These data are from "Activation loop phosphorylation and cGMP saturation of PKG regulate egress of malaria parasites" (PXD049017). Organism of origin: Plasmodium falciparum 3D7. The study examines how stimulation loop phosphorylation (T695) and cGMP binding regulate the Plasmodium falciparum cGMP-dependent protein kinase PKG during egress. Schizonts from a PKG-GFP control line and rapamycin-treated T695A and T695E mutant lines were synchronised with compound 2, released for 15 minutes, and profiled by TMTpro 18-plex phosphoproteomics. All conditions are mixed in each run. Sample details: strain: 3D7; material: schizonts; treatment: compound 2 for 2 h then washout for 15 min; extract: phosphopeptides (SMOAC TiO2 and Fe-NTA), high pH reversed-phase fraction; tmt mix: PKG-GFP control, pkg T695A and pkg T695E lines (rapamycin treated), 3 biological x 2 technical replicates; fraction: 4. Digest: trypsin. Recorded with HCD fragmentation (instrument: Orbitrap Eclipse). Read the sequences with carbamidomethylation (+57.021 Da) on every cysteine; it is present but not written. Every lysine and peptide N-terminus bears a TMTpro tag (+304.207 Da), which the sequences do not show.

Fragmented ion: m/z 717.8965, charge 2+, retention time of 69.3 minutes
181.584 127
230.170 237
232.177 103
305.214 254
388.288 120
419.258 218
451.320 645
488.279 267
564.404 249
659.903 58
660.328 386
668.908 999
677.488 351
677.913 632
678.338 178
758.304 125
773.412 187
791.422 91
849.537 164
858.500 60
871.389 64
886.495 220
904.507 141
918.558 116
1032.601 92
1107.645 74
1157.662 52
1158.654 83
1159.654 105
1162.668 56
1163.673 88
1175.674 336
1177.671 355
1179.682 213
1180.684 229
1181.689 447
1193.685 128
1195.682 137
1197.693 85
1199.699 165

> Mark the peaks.
451.320 -> y1, 564.404 -> y2, 677.488 -> y3, 849.537 -> y5, 419.258 -> b1, 758.304 -> b4, 871.389 -> b5, 918.558 -> y6-H3PO4, 488.279 -> b2-H3PO4, 660.328 -> b4-H3PO4, 773.412 -> b5-H3PO4, 886.495 -> b6-H3PO4, 668.908 -> precursor-H3PO4++, 305.214 -> intact tag

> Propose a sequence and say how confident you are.
NS(ph)GDLLK
Confidence: very high, 99%

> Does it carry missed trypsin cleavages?
It has none.

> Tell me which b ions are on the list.
b1, b4 and b5.

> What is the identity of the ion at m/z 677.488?
The identity of the m/z 677.488 peak is y3: the last 3 residues (LLK), charge 1+.

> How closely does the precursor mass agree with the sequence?
That is an error of +0.6 ppm, since the calculated m/z is 717.8961.